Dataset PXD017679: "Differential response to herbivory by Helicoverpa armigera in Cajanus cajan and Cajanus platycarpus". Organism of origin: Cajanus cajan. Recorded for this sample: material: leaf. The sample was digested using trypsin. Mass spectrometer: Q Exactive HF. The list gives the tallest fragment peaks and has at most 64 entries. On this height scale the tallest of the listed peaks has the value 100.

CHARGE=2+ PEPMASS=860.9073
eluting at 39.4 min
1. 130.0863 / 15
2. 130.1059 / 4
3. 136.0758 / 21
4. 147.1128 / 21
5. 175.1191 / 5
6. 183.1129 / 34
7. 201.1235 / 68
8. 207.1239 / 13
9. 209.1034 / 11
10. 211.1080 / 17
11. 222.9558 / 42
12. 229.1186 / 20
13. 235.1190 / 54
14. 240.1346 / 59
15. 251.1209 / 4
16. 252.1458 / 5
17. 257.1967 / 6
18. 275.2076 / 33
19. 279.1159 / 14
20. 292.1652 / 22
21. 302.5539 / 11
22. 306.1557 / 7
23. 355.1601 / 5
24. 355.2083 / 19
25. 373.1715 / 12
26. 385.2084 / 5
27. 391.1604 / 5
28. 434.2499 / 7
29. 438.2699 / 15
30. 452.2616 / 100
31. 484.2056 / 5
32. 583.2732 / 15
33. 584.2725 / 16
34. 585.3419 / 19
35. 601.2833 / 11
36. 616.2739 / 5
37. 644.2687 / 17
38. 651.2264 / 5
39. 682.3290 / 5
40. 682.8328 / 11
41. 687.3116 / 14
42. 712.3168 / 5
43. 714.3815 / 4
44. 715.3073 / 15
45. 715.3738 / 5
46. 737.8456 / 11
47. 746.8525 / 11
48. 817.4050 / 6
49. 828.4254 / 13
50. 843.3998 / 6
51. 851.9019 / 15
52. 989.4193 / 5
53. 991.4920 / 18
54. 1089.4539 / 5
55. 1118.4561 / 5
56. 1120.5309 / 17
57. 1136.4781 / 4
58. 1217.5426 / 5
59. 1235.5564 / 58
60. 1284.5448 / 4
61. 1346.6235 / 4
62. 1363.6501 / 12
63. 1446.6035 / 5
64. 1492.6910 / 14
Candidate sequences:
* EVEKDEYNEFYKK (confident)
Modified residues: none; Molecular formula: C78H113N17O27; Monoisotopic mass: 1719.7992 Da; Precursor mass error: +0.5 ppm; Protein's organism: Cajanus cajan; Observed mass: 1719.800 Da
Annotation:
y1	147.1128
y2	275.2076
y3	438.2699
y4	585.3419
y5	714.3815
y6	828.4254
y7	991.4920
y8	1120.5309
y9	1235.5564
y10	1363.6501
y10 2+	682.3290
y11	1492.6910
y11 2+	746.8525
b2	229.1186
b5	601.2833
b9	1136.4781
b11	1446.6035
y1-NH3	130.0863
y2-H2O	257.1967
y9-H2O	1217.5426
y10-NH3	1346.6235
y11-H2O 2+	737.8456
b2-H2O	211.1080
b5-H2O	583.2732
b6-H2O	712.3168
b8-H2O	989.4193
b9-H2O	1118.4561
a2	201.1235
prec-H2O 2+	851.9019
YK internal	292.1652
EKD-H2O internal	355.1601
EKD internal	373.1715
NEF internal	391.1604
imm Y	136.0758